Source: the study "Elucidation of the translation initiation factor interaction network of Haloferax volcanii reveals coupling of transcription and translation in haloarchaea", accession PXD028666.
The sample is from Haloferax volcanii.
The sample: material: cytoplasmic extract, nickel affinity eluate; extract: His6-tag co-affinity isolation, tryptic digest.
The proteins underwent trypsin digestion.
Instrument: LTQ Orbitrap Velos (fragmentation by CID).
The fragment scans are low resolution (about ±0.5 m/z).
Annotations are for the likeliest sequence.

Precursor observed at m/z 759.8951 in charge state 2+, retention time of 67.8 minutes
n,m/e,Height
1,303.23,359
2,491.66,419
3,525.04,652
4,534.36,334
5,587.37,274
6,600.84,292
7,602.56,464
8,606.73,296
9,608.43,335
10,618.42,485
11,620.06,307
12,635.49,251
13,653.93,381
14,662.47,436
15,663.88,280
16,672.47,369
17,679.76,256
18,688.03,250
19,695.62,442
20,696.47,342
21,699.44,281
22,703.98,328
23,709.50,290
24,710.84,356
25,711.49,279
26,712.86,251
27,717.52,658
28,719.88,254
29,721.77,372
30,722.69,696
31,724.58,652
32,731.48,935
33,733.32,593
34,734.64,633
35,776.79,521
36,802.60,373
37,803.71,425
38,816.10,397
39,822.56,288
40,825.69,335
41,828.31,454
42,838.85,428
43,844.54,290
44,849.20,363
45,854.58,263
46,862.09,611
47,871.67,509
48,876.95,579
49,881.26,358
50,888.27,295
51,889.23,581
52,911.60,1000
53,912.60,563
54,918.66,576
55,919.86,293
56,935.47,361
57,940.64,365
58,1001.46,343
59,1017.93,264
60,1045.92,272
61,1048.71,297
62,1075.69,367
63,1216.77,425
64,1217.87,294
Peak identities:
- 303.23: y3 +GAR
- 618.42: y6 +TVD
- 717.52: y7 +V
- 854.58: y8 +H
- 911.60: y9 +G
- 1048.71: y10 +H
- 525.04: y10^2
- 608.43: b5
- 802.60: b7 +GH
- 1216.77: b11
- 699.44: y7-H2O
- 912.60: y9 13C
- 1217.87: b11 13C
Proposed peptide: [-17.0265]-QFIVHGHVTVDGAR
P(correct): 99%
Modifications: cyclisation to pyroglutamate on the N-terminus
Elemental formula: C68H103N21O19
Backbone bonds with an ion: 6 of 13
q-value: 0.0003
Taxon: Haloferax volcanii
Order not fixed by the main ion series: Q1-V4, T9-D11, G12-R14